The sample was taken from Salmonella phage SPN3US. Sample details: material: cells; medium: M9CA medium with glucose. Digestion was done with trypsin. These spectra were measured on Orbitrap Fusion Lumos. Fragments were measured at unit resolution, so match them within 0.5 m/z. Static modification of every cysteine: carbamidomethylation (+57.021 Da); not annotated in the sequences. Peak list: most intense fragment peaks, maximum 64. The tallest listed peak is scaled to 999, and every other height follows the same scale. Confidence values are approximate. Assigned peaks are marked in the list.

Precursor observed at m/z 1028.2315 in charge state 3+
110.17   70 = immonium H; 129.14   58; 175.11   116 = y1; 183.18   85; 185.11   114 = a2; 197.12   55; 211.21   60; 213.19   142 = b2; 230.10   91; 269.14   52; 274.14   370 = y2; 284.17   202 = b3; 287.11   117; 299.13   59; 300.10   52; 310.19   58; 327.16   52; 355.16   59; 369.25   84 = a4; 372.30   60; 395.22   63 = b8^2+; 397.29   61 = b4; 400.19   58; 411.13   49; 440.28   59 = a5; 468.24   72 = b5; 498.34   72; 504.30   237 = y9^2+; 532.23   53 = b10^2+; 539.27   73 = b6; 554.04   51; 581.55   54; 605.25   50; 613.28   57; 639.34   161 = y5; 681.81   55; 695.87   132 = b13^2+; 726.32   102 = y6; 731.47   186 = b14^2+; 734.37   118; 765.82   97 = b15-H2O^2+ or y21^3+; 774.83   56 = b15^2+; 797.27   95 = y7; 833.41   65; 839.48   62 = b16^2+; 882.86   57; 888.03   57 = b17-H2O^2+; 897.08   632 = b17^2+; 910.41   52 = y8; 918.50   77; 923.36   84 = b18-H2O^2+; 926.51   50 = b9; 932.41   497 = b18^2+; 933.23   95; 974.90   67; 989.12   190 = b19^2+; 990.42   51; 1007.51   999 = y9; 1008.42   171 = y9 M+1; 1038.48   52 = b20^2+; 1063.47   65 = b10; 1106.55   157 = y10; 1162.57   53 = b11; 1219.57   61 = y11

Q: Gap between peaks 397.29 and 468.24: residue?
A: Gap of 70.95 observed, consistent with residue mass 71.04 for alanine (A).

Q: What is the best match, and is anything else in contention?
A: VLALAALHHHVDLASEDALVPLASHLDVR
ID confidence: 99%

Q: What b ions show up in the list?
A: b2, b3, b4, b5, b6, b8, b9, b10, b11, b13, b14, b15, b16, b17, b18, b19 and b20.

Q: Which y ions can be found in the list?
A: y1, y2, y5, y6, y7, y8, y9, y10 and y11.

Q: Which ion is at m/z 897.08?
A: The signal at m/z 897.08 is annotated b17^2+: the first 17 residues (VLALAALHHHVDLASED), charge 2+.

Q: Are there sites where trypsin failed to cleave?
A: The peptide contains none.